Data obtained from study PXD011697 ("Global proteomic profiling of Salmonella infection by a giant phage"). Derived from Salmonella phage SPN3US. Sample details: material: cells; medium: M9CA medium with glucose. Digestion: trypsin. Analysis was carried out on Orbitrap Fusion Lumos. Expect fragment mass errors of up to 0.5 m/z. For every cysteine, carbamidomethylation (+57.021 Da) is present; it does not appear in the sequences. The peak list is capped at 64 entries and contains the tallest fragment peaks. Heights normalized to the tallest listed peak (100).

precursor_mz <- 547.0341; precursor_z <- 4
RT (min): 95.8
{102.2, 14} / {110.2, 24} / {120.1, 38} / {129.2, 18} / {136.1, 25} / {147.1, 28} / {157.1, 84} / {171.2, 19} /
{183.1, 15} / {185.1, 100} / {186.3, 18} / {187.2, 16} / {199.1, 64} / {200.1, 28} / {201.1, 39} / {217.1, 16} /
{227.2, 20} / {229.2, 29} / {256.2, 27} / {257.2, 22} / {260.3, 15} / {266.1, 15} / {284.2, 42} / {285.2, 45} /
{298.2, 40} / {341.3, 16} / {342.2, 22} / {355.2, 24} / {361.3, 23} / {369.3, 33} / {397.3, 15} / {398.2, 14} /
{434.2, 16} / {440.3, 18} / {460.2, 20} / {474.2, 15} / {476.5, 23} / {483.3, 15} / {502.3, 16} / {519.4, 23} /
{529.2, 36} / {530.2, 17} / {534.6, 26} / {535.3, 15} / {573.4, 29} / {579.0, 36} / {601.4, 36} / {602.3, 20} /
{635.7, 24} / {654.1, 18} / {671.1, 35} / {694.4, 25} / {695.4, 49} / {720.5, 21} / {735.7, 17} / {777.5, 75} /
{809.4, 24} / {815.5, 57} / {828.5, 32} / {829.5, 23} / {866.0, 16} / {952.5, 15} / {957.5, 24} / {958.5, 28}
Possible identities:
  LIDLLM(+15.99)YFAHHPDEVLSR: 0.99
Elemental formula: C100H153N25O28S; Calculated mass: 2184.1038 Da; Precursor error: +1.6 ppm; Measured neutral mass: 2184.107 Da; Order not fixed by the main ion series: Y7-H10, P12-E14, V15-S17
Labelled peaks: 474.2 y4, 815.5 y7 +PDE, 952.5 y8 +H, 735.7 y12++, 809.4 y13++ +M(+15.99), 866.0 y14++ +L, 227.2 b2 +LI, 342.2 b3 +D, 671.1 b17+++, 157.1 y1-H2O, 199.1 a2, 110.2 H immonium, 120.1 F immonium, 136.1 Y immonium